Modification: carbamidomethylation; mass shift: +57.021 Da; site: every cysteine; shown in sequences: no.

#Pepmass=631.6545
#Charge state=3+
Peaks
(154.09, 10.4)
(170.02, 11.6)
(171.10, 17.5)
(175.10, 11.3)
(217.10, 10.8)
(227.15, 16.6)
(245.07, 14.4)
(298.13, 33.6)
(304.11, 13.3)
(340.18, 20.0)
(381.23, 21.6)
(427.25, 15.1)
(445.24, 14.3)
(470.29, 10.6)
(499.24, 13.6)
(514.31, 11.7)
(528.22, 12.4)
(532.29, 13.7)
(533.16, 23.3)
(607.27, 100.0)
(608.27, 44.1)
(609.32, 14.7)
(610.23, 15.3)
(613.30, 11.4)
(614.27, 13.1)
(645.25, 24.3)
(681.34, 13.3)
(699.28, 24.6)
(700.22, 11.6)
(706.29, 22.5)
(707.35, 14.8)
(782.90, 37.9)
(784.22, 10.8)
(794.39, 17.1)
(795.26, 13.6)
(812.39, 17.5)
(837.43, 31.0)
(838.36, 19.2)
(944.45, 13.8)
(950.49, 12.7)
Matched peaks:
381.23	y3
607.27	y5
304.11	y5++
706.29	y6
837.43	y7
950.49	y8
499.24	b6
699.28	b8
812.39	b9
532.29	y9-H2O++
610.23	b7-H2O
681.34	b8-H2O
608.27	y5 M+1
700.22	b8 M+1
838.36	y7 M+1
Hits:
  SGGSPLEALMIMVPEAYK [90%]
Chemical formula: C84H137N19O26S2
Monoisotopic mass: 1891.9424 Da
Bonds covered: 8 of 17
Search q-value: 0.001
Protein: glutamate synthase (ferredoxin) (Tery_0466, Q119A1)
Species: Trichodesmium erythraeum
Neutral mass: 1891.942 Da

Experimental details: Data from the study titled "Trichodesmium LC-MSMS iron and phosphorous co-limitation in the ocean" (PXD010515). This sample is of Trichodesmium erythraeum IMS101 origin. The sample: strain: IMS101. The peptides come from proteins digested with trypsin. Spectra from Orbitrap Fusion. Fragment masses are of low resolution, good to about 0.5 m/z.